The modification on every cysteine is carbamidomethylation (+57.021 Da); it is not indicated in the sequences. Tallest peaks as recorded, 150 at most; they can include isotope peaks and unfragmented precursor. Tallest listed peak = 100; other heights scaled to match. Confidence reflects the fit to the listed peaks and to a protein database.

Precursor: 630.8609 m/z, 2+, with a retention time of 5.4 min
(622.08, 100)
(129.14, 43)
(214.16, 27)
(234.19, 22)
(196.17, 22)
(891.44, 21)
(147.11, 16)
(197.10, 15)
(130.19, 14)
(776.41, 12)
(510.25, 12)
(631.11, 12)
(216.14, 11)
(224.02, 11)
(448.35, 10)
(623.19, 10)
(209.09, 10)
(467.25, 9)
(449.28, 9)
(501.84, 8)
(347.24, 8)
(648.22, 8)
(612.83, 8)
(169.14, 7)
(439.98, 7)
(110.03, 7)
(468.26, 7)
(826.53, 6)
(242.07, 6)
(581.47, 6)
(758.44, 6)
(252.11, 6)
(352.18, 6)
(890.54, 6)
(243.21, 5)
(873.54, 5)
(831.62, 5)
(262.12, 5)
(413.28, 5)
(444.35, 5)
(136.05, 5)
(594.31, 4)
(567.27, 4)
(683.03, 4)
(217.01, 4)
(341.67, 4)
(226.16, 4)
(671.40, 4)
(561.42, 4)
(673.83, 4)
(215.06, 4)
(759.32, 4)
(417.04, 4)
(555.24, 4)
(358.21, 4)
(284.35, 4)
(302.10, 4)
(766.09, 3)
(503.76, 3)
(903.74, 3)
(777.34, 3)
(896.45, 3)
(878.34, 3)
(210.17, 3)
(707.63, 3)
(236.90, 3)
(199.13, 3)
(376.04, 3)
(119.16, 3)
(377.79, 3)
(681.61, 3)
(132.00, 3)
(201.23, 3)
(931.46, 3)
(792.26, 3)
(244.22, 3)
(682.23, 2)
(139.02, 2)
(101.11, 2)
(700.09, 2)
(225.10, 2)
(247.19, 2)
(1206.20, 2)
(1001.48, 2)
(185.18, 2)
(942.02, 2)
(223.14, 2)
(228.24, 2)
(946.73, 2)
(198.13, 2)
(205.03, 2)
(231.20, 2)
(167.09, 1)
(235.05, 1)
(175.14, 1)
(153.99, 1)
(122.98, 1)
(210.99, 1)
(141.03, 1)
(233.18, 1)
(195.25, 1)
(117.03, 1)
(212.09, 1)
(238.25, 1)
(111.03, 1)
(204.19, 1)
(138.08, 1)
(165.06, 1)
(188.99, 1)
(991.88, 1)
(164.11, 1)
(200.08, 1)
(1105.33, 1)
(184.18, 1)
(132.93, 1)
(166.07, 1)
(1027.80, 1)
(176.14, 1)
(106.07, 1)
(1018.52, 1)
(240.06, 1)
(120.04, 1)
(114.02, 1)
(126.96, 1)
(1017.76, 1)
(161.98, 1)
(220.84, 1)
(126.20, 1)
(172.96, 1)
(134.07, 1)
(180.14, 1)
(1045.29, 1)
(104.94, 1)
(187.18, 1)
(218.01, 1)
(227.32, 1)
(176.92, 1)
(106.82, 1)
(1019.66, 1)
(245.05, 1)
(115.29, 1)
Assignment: QIKDQSLTLSK 99%
PTMs: none | Elemental formula: C54H97N15O19 | Calculated mass: 1259.7085 Da | Intensity explained: 48% | Backbone bonds with an ion: 8 of 10 | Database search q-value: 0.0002 | Precursor neutral mass: 1259.707 Da | Residues whose order the peaks leave open: Q1-I2, Q5-S6
Ions assigned:
101.11  a1
129.14  y1-H2O
147.11  y1
214.16  a2
216.14  y2-H2O
224.02  b2-H2O
234.19  y2
242.07  b2
347.24  y3
352.18  b3-H2O
448.35  y4
467.25  b4-H2O
510.25  y9++
561.42  y5
622.08  precursor-H2O++
758.44  y7-H2O
759.32  y7-H2O isotope
776.41  y7
777.34  y7 isotope
873.54  y8-H2O
891.44  y8
896.45  b8-H2O

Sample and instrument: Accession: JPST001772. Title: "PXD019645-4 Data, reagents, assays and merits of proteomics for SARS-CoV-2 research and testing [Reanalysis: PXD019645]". For digestion, trypsin was used. The instrument in this experiment was Orbitrap Fusion Lumos. Low-resolution MS/MS; allow 0.5 m/z on fragment masses.